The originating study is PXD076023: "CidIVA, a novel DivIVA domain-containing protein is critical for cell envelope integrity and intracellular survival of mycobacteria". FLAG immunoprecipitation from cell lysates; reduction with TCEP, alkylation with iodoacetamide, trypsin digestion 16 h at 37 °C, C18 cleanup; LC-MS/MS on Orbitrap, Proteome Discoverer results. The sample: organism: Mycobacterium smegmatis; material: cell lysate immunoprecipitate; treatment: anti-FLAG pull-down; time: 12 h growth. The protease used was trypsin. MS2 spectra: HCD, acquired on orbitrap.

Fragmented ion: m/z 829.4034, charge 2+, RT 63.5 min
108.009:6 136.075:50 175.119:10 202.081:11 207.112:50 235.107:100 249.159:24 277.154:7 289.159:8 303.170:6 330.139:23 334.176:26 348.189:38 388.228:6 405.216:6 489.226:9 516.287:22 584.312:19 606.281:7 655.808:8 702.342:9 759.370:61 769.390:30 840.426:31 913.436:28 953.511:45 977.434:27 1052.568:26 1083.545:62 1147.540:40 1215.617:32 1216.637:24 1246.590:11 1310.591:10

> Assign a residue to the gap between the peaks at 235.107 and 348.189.
The match is leucine or isoleucine (L/I): gap 113.082, residue mass 113.084.

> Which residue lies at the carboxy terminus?
Arginine, i.e. R.

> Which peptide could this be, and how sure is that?
AYLYGLM[Oxidation]AGGEAGVNR (99%)

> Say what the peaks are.
136.075 [Imm-Y]; 175.119 [y1]; 207.112 [a2]; 235.107 [b2]; 249.159 [int(YL-CO)]; 277.154 [int(YL)]; 289.159 [y2]; 334.176 [int(LYG)]; 348.189 [b3]; 388.228 [y3]; 489.226 [y10^2+]; 516.287 [y5]; 655.808 [y13^2+]; 702.342 [y7]; 759.370 [y8]; 977.434 [y10]; 1083.545 [y12-CH4SO]; 1147.540 [y12]; 1310.591 [y13]
Probable second peptide in the scan: NSAGLYVLAGQPASGPR (2+), giving 202.081 [b2]; 330.139 [b4]; 584.312 [y6]; 606.281 [b6]; 769.390 [y8]; 840.426 [y9]; 953.511 [y10]